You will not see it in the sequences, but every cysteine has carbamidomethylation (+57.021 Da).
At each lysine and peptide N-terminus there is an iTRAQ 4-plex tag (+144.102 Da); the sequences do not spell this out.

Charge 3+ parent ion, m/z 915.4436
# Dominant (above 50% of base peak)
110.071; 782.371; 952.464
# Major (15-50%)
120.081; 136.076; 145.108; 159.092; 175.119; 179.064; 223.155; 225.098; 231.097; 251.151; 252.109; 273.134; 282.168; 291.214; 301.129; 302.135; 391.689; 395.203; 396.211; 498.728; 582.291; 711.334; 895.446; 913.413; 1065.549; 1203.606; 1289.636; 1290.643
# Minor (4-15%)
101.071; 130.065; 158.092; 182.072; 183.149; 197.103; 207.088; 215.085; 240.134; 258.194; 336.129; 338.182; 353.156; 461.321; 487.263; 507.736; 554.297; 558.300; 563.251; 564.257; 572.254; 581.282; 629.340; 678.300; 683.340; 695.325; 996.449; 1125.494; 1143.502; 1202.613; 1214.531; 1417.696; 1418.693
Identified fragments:
- 101.07: immonium Q
- 110.07: immonium H
- 136.08: immonium Y
- 145.11: whole tag
- 158.09: y1-NH3
- 159.09: immonium W
- 175.12: y1
- 197.10: int(SH-CO)
- 207.09: int(SH-H2O)
- 223.16: int(HI-CO)
- 225.10: int(SH)
- 231.10: int(TE)
- 251.15: int(HI)
- 273.13: int(NW-CO)
- 282.17: b1
- 301.13: int(NW)
- 302.14: int(TEA)
- 338.18: y2
- 353.16: int(QSH)
- 391.69: b5^2+
- 395.20: y3
- 396.21: b2
- 498.73: b7-H2O^2+
- 507.74: b7^2+
- 554.30: a3
- 563.25: b8-H2O^2+
- 564.26: y4-NH3
- 572.25: b8^2+
- 581.28: y4
- 582.29: b3
- 678.30: y5-NH3
- 683.34: a4
- 695.33: y5
- 711.33: b4
- 782.37: b5
- 895.45: y7
- 913.41: b6
- 952.46: y8
- 996.45: b7-H2O
- 1065.55: y9
- 1125.49: b8-H2O
- 1143.50: b8
- 1202.61: y10
- 1203.61: y10 isotope
- 1214.53: b9
- 1289.64: y11
- 1290.64: y11 isotope
- 1417.70: y12
- 1418.69: y12 isotope
Likeliest peptide: HNWEAMTEAIQSHIGSLNWGYR, probability 0.99
Modified residues: only the fixed ones
Elemental formula: C119[13C]3H178N35[15N]O35S
Share of listed intensity explained: 83%
Cleavages seen: 20 of 21
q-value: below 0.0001
Source protein: Thioredoxin reductase 3 (Txnrd3, Q99MD6)
Residues: 249-270
Neutral mass: 2743.309 Da
Order not shown by the fragments: S16-L17

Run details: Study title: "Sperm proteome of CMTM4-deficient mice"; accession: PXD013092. Sample species: Mus musculus. Sample details: material: sperm; itraq mix: Cmtm4 knockout and wild type. Enzyme: trypsin. Analysis was carried out on Q Exactive.